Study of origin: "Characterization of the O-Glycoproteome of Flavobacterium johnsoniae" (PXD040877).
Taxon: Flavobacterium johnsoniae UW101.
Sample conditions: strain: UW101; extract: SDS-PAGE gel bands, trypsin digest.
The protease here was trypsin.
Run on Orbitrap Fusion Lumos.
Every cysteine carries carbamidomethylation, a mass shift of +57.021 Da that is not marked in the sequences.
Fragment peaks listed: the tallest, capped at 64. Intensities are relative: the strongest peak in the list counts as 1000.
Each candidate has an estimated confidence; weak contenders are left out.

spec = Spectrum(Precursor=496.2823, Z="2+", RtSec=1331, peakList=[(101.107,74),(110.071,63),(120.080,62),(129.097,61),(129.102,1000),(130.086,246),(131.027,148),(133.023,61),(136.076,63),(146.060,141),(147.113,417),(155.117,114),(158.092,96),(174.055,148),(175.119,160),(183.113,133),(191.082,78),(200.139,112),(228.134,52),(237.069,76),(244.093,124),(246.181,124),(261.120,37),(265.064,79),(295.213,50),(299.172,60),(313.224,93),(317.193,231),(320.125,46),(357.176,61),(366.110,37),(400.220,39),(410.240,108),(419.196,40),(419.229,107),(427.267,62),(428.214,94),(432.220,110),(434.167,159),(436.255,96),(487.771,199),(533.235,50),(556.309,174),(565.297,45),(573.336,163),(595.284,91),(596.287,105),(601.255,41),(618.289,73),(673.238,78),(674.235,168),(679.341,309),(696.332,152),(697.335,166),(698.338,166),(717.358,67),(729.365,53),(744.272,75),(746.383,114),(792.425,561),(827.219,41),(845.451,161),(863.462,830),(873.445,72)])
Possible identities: {"KIANDFGVK": "low, 55%", "KAINDFGVK": "low, 40%"}
The order of two neighbouring residues is in doubt.
Matched peaks, assuming the first: y1 (147.113); y2 (246.181); y5 (565.297); y6 (679.341); y8 (863.462); b3 (313.224); b4 (427.267); b7 (746.383); b8 (845.451); y1-H2O (129.102); y1-NH3 (130.086); b3-H2O (295.213); b4-NH3 (410.240); a1 (101.107); precursor-NH3++ (487.771); IAN internal (299.172); DFG internal (320.125); NDFG internal (434.167); imm F (120.080)